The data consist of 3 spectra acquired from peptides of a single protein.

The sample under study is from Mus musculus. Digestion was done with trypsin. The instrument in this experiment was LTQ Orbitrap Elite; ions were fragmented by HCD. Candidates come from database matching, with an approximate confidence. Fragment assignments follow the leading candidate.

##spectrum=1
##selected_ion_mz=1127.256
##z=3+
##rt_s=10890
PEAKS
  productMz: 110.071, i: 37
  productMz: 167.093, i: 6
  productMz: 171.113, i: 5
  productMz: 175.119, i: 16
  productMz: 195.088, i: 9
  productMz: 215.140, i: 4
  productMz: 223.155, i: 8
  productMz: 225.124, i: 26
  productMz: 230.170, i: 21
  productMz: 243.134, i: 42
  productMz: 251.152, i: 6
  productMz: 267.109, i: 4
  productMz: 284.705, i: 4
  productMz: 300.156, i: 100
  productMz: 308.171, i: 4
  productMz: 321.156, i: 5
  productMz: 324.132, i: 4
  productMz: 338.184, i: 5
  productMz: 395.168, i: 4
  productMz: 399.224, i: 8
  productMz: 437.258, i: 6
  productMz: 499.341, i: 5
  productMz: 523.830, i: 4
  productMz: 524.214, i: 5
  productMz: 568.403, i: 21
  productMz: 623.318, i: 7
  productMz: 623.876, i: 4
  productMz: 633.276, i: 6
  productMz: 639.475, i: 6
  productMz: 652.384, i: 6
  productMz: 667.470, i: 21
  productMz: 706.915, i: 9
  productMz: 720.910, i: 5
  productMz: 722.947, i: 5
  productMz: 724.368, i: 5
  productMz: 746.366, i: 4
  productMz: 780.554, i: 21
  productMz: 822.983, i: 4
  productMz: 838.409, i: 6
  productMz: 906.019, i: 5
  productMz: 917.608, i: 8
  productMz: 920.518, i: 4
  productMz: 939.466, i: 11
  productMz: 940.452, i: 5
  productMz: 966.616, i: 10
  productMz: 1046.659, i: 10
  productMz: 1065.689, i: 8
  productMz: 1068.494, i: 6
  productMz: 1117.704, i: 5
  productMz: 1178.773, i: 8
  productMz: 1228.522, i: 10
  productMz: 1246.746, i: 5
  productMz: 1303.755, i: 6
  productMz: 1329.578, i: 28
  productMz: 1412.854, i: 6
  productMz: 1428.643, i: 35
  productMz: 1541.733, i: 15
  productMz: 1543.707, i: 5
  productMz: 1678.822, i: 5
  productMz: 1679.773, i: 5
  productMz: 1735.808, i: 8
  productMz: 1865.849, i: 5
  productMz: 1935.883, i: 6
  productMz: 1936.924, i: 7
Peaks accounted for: 175.12 y1; 338.18 y2; 437.26 y3; 623.32 y5; 724.37 y6; 838.41 y7; 939.47 y8; 1068.49 y9; 1228.52 y10; 1329.58 y11; 1428.64 y12; 1541.73 y13; 1735.81 y15; 1935.88 y17; 243.13 b2; 300.16 b3; 399.22 b4; 966.62 b7; 1065.69 b8; 1178.77 b9; 722.95 b11²⁺; 822.98 b13²⁺; 321.16 y2-NH3; 225.12 b2-H2O; 215.14 a2; 167.09 GH-CO internal; 171.11 IG internal; 195.09 GH internal; 223.16 LH-CO internal; 251.15 LH internal; 267.11 HE internal; 308.17 GHI internal; 324.13 EGH internal; 395.17 AEGH internal; 568.40 PIK[+229.1629] internal; 667.47 VPIK[+229.1629] internal; 780.55 PIK[+229.1629]VL internal; 110.07 imm(H); 230.17 cleaved tag
Leading candidate: [+42.0106]-SIGVPIK[+229.1629]VLHEAEGHIVTC[+57.0215]ETNTGEVYR
Estimated confidence: 0.99
Competing matches: -

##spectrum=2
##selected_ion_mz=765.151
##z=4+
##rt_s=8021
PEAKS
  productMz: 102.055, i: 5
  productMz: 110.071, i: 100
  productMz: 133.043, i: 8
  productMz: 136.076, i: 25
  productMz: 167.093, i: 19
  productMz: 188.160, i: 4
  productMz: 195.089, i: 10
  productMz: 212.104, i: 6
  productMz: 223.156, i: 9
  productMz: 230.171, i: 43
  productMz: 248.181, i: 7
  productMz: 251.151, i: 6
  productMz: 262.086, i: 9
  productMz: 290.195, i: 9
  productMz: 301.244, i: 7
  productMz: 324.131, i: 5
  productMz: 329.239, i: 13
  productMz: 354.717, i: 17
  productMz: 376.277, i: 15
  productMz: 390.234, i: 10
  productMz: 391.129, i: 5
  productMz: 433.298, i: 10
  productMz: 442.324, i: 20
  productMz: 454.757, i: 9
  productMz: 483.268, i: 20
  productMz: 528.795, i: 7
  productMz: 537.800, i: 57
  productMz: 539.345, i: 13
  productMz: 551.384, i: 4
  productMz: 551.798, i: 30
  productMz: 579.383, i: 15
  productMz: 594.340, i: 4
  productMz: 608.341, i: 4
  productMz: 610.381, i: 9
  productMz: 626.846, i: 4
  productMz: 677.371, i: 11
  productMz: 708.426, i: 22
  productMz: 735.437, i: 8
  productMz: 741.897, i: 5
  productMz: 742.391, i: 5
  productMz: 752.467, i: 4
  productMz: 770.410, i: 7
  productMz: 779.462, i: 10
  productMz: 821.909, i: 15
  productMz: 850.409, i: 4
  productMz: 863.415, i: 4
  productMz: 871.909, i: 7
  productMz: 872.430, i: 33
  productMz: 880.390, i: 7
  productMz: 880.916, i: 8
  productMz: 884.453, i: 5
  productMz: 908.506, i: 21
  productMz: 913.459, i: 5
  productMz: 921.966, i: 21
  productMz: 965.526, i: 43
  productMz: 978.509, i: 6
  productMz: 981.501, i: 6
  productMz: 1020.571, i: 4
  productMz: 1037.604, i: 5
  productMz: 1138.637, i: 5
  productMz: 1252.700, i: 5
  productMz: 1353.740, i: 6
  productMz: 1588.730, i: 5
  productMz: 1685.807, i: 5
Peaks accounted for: 376.28 y1; 433.30 y2; 752.47 y4; 1037.60 y7; 1138.64 y8; 626.85 y9²⁺; 1353.74 y10; 677.37 y10²⁺; 741.90 y11²⁺; 821.91 y12²⁺; 872.43 y13²⁺; 921.97 y14²⁺; 978.51 y15²⁺; 329.24 b1; 442.32 b2; 579.38 b3; 290.20 b3²⁺; 708.43 b4; 354.72 b4²⁺; 779.46 b5; 390.23 b5²⁺; 908.51 b6; 454.76 b6²⁺; 965.53 b7; 483.27 b7²⁺; 551.80 b8²⁺; 608.34 b9²⁺; 735.44 y4-NH3; 1020.57 y7-NH3; 913.46 y14-NH3²⁺; 301.24 a1; 551.38 a3; 167.09 GH-CO internal; 195.09 GH internal; 223.16 LH-CO internal; 251.15 LH internal; 262.09 TC[+57.0215] internal; 324.13 EGH internal; 391.13 TC[+57.0215]E internal; 102.06 imm(E); 110.07 imm(H); 133.04 imm(C(cam)); 136.08 imm(Y); 230.17 cleaved tag
Leading candidate: [+229.1629]-VLHEAEGHIVTC[+57.0215]ETNTGEVYRGK[+229.1629]
Estimated confidence: 0.99
Competing matches: -

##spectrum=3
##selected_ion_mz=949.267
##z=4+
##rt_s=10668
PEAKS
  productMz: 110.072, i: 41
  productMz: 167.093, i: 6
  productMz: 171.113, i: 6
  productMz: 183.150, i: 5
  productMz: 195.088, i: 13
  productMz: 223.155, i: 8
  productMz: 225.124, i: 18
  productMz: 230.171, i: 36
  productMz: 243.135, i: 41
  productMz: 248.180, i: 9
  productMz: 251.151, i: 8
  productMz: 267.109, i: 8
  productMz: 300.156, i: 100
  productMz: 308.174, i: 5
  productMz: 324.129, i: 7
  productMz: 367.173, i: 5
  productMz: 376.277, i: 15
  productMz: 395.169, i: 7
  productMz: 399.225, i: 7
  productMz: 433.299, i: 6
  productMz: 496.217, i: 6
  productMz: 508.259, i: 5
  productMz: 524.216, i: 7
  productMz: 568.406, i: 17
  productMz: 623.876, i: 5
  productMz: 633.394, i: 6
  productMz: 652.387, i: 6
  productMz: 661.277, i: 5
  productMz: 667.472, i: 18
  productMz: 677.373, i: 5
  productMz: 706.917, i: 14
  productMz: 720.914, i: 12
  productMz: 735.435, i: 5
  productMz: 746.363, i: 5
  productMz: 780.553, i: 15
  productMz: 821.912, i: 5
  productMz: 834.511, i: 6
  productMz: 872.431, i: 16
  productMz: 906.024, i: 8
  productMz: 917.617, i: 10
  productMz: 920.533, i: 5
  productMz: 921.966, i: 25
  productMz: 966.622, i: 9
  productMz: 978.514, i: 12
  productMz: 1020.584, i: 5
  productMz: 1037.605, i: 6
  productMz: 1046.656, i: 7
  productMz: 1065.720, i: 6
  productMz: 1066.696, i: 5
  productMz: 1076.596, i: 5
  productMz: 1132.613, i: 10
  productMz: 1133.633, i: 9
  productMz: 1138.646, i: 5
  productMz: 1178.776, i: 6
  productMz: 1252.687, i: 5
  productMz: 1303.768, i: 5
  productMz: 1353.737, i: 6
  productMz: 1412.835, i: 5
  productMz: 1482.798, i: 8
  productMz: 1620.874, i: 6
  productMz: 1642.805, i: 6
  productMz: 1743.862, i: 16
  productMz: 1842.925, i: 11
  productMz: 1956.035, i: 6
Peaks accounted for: 376.28 y1; 433.30 y2; 1037.61 y7; 1138.65 y8; 1252.69 y9; 1353.74 y10; 677.37 y10²⁺; 1642.81 y12; 821.91 y12²⁺; 1743.86 y13; 872.43 y13²⁺; 1842.93 y14; 921.97 y14²⁺; 978.51 y15²⁺; 1132.61 y26³⁺; 243.14 b2; 300.16 b3; 399.23 b4; 966.62 b7; 1178.78 b9; 735.44 y4-NH3; 834.51 y5-NH3; 225.12 b2-H2O; 167.09 GH-CO internal; 171.11 IG internal; 195.09 GH internal; 223.16 LH-CO internal; 251.15 LH internal; 267.11 HE internal; 308.17 GHI internal; 324.13 EGH internal; 395.17 AEGH internal; 568.41 PIK[+229.1629] internal; 667.47 VPIK[+229.1629] internal; 780.55 PIK[+229.1629]VL internal; 917.62 PIK[+229.1629]VLH internal; 110.07 imm(H); 230.17 cleaved tag
Leading candidate: [+42.0106]-SIGVPIK[+229.1629]VLHEAEGHIVTC[+57.0215]ETNTGEVYRGK[+229.1629]
Estimated confidence: 0.99
Competing matches: -

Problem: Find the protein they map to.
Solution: Small nuclear ribonucleoprotein Sm D3 (Snrpd3, P62320).

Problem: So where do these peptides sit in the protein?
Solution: SIGVPIKVLHEAEGHIVTCETNTGEVYR (2-29), SIGVPIKVLHEAEGHIVTCETNTGEVYRGK (2-31), VLHEAEGHIVTCETNTGEVYRGK (9-31).

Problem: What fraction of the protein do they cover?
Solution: Coverage 24% (30/126 residues).